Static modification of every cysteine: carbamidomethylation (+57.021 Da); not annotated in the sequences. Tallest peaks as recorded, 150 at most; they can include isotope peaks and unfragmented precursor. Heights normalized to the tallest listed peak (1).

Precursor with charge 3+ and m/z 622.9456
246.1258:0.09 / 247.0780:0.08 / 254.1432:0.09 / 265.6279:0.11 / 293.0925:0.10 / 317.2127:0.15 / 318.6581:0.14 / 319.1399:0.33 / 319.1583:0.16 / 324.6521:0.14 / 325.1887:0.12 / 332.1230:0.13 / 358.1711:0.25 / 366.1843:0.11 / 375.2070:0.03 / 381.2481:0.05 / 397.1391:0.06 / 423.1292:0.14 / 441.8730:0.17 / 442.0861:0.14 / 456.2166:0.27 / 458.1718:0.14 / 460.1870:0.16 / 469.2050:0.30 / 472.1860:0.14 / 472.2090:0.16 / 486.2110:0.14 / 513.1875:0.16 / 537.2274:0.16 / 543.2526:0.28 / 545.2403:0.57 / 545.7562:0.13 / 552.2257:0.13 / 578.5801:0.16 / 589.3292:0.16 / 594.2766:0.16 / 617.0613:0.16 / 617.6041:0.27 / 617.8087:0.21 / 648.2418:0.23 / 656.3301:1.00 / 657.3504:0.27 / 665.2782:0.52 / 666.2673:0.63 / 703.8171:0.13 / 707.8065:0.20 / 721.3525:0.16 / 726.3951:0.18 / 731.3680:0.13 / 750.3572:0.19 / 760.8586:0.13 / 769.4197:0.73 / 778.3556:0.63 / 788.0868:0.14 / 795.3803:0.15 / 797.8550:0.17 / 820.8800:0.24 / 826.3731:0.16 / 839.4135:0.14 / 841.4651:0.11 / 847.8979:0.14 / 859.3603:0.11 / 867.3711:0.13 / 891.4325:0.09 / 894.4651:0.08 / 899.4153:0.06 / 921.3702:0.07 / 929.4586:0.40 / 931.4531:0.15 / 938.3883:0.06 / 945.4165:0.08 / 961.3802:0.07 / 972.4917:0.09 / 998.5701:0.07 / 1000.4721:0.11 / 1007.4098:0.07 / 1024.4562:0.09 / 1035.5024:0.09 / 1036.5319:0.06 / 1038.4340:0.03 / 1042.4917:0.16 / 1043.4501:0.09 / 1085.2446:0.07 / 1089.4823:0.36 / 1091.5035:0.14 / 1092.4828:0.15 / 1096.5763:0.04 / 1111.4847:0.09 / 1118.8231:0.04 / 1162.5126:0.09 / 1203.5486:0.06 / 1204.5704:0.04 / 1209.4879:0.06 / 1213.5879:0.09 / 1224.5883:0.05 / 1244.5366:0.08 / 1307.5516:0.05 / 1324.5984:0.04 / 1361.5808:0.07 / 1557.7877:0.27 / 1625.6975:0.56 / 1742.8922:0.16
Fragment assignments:
y3: 319.16
b3: 358.17
y4: 456.22
y5: 543.25
y9(2+): 545.24
b5-NH3: 648.24
y6: 656.33
b5: 665.28
a6: 750.36
y7: 769.42
b6: 778.36
b7-NH3: 921.37
y8: 929.46
b7: 938.39
y9: 1089.48
b10-NH3: 1307.55
b10: 1324.60
Proposed sequence: NKDCFICCILSHGDK
Confidence: almost certain
Formula: C77H123N23O25S3; Precursor mass error: -3.9 ppm; Share of listed intensity explained: 33%; Backbone bonds with an ion: 9 of 14; From protein: Caspase-8 (Casp8, O89110); Location: 308-322; Neutral mass: 1865.815 Da; Residues the ladder does not order: N1-D3, C4-F5, G13-K15

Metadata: The biological material was derived from Mus musculus. Experimental condition: material: sperm from caudal epididymis; time: 8 weeks old; multiplexed genotypes: Tmem232 knockout and wild type. Proteins were proteolysed with trypsin. Data were collected on timsTOF Pro. The software merged each recognised isotope cluster into one peak at charge 1.